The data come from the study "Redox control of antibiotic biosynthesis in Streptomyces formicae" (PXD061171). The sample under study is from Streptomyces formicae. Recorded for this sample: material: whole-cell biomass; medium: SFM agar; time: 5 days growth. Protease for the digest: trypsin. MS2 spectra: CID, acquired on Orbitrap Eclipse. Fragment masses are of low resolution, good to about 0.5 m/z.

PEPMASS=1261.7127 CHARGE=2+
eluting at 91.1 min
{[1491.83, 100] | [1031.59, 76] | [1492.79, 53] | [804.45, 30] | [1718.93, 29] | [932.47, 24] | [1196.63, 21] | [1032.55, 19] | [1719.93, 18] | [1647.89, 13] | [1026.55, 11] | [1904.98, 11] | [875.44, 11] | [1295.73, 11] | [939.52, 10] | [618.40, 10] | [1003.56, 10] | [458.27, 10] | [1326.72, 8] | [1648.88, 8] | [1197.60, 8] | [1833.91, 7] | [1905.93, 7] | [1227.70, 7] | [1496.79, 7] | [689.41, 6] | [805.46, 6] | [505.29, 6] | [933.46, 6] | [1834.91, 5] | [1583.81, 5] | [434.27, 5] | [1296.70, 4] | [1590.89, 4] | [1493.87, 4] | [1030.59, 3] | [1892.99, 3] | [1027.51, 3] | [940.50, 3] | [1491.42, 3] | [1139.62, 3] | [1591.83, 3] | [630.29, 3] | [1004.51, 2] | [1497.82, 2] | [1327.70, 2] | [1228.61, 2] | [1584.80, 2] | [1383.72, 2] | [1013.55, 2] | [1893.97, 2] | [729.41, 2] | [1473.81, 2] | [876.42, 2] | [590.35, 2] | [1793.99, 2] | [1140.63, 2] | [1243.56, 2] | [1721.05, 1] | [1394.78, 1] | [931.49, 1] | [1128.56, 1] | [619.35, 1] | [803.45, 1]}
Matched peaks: b1 at 434.27 | y4 at 458.27 | b2 at 505.29 | a3 at 590.35 | b3 at 618.40 | b3+i at 619.35 | y6 at 630.29 | b4 at 689.41 | y7 at 729.41 | b5 at 804.45 | b5+i at 805.46 | b6 at 875.44 | b6+i at 876.42 | b7 at 932.47 | b7+i at 933.46 | y9 at 939.52 | y9+i at 940.50 | a8 at 1003.56 | b8-H2O at 1013.55 | y10 at 1026.55 | y10+i at 1027.51 | b8 at 1031.59 | b8+i at 1032.55 | b9 at 1128.56 | y11 at 1139.62 | y11+i at 1140.63 | y12 at 1196.63 | y12+i at 1197.60 | b10 at 1227.70 | b10+i at 1228.61 | y13 at 1295.73 | y13+i at 1296.70 | b11 at 1326.72 | b11+i at 1327.70 | b12 at 1383.72 | y14 at 1394.78 | y15-H2O at 1473.81 | y15 at 1491.83 | y15+i at 1492.79 | b13 at 1496.79 | b13+i at 1497.82 | b14 at 1583.81 | b14+i at 1584.80 | y16 at 1590.89 | y16+i at 1591.83 | y17 at 1647.89 | y17+i at 1648.88 | y18 at 1718.93 | y18+i at 1719.93 | b16 at 1793.99 | y19 at 1833.91 | y19+i at 1834.91 | b17 at 1892.99 | b17+i at 1893.97 | y20 at 1904.98 | y20+i at 1905.93
Top hit: (tmtpro)-EAIADAGVPVVGLSPIVGDSPVR - 0.99
Modifications: a TMTpro tag on the N-terminus; Formula: C106[13C]7H189N27[15N]2O35; Mass error: +1.3 ppm; Intensity explained: 97%; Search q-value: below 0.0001; Neutral mass: 2521.411 Da; Order not fixed by the main ion series: P15-I16, G18-D19, S20-R23